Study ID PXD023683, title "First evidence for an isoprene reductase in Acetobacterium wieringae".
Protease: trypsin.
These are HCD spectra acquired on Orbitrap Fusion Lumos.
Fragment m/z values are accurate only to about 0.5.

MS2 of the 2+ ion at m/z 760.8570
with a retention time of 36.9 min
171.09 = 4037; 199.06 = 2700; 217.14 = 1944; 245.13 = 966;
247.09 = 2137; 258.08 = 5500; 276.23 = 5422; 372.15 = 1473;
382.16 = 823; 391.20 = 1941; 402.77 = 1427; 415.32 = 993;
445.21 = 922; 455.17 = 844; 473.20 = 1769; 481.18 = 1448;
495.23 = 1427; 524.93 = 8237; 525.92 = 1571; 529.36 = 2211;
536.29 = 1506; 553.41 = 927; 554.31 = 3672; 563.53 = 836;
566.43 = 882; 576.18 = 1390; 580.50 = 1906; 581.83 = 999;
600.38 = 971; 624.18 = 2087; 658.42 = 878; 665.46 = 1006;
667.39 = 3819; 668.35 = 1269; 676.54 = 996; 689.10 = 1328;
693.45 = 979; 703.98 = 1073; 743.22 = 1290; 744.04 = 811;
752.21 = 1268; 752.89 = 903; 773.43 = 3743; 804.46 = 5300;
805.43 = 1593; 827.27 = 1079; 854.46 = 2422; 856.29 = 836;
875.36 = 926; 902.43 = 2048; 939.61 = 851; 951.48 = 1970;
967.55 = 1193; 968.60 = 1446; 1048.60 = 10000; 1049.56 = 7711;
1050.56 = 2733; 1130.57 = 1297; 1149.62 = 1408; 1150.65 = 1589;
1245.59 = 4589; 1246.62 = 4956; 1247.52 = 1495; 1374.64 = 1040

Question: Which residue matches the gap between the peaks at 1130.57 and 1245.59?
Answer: A difference of 115.02 is observed; it matches aspartate (D), residue mass 115.03.

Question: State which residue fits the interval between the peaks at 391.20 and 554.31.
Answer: The peaks are 163.11 apart, matching tyrosine (Y) with residue mass 163.06.

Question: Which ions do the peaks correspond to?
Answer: 1048.60 -> y8; 524.93 -> y8^2; 1049.56 -> y8 isotope; 258.08 -> b2-17; 276.23 -> y2; 804.46 -> y6; 1246.62 -> y10; 1245.59 -> b10; 667.39 -> y5; 554.31 -> y4; 854.46 -> b7; 247.09 -> a2; 951.48 -> y7; 391.20 -> y3; 473.20 -> b4; 805.43 -> y6 isotope; 536.29 -> y4-18; 1247.52 -> y10 isotope; 372.15 -> b3; 402.77 -> y6^2; 1149.62 -> y9; 1130.57 -> b9; 668.35 -> y5 isotope; 752.21 -> prec-18^2; 967.55 -> b8; 1374.64 -> b11; 445.21 -> a4; 455.17 -> b4-18

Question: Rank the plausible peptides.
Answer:
1) [Gln->pyro-Glu]-QYPTPFHLYDEK, 99%

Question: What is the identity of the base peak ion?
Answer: That peak, m/z 1048.60, is y8: the last 8 residues (PFHLYDEK), charge 1+.

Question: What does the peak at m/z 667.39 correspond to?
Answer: The peak at m/z 667.39 is assigned to y5, which represents the last 5 residues (LYDEK), charge 1+.